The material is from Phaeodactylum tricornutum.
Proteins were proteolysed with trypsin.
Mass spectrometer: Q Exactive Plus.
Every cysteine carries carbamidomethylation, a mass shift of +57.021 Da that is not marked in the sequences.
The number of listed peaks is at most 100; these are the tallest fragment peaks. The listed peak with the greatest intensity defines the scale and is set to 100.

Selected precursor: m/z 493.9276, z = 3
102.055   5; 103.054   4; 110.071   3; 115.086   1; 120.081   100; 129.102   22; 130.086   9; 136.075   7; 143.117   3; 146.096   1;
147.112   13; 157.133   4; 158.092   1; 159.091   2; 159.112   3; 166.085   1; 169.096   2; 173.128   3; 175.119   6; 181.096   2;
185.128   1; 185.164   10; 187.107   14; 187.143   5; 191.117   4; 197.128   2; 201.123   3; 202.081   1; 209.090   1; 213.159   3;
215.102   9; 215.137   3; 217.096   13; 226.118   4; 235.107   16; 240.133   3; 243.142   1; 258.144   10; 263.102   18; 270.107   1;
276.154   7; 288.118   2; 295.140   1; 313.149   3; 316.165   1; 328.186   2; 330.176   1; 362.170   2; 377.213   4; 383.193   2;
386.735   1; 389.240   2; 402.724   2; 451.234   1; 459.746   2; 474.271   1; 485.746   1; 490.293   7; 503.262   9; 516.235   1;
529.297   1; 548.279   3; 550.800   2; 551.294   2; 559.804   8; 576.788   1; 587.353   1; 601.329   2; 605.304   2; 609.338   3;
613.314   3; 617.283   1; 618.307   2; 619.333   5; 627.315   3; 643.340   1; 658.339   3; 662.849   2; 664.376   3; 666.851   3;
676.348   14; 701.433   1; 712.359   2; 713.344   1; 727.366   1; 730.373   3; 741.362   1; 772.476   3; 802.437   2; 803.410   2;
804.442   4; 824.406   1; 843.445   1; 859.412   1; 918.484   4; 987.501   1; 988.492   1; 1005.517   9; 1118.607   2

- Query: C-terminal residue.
  K, lysine.

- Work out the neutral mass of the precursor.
  Applying (m/z − 1.00728) × 3 yields 1478.761 Da.

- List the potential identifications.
  FDVLSNKGETIEK - confident, 99%

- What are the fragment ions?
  {"147.112": "y1", "276.154": "y2", "389.240": "y3", "619.333": "y5", "676.348": "y6", "804.442": "y7", "918.484": "y8", "459.746": "y8^2", "1005.517": "y9", "503.262": "y9^2", "1118.607": "y10", "559.804": "y10^2", "609.338": "y11^2", "666.851": "y12^2", "263.102": "b2", "362.170": "b3", "129.102": "y1-18", "130.086": "y1-17", "258.144": "y2-18", "658.339": "y6-18", "451.234": "y8-17^2", "987.501": "y9-18", "988.492": "y9-17", "550.800": "y10-18^2", "551.294": "y10-17^2", "235.107": "a2", "173.128": "LS-28 internal", "185.164": "VL-28 internal", "187.107": "DV-28 internal", "187.143": "TI-28 internal", "197.128": "TI-18 internal", "201.123": "LS internal", "202.081": "SN internal", "213.159": "VL internal", "215.102": "DV internal", "215.137": "TI internal", "243.142": "NK internal", "270.107": "GET-18 internal", "288.118": "GET internal", "328.186": "DVL internal", "330.176": "SNK internal", "102.055": "immonium E", "120.081": "immonium F"}

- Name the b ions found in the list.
  b2 and b3.

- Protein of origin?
  Limiting CO2-inducible protein B/C beta carbonyic anhydrase domain-containing protein (pt32401, A0A173M023), residues 281 to 293 (not unique: other genes encoding it, 1).

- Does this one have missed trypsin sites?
  It contains 1, located after K7.